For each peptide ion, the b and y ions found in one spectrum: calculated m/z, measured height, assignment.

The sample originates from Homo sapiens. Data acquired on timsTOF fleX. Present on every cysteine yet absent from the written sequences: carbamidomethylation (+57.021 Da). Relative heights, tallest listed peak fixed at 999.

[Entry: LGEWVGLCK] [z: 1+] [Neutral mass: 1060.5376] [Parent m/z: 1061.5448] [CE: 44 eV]
Product m/z	rel_int	Annotation
477.249	611	y4
576.317	477	y5
642.325	244	b6
755.409	555	b7
891.439	999	y7
//

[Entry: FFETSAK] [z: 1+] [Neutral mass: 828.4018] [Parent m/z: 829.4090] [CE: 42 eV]
Product m/z	rel_int	Annotation
305.182	728	y3
406.230	814	y4
525.234	876	b4
535.272	938	y5
612.266	999	b5
682.341	530	y6
//

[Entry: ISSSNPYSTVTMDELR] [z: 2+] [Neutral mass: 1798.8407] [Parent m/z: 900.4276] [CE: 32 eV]
Product m/z	rel_int	Annotation
489.230	999	b5
532.273	837	y4
663.313	395	y5
749.346	430	b7
764.361	349	y6
863.429	325	y7
964.477	732	y8
1036.495	941	b10
1051.509	639	y9
1214.572	430	y10
1311.625	267	y11
//

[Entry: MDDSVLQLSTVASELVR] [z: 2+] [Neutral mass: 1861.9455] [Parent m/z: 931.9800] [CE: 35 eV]
Product m/z	rel_int	Annotation
449.134	999	b4
548.202	340	b5
661.286	900	b6
674.383	768	y6
789.345	505	b7
874.499	252	y8
902.429	702	b8
961.531	494	y9
1074.615	494	y10
1189.577	801	b11
1202.674	692	y11
1260.614	428	b12
1315.758	439	y12
//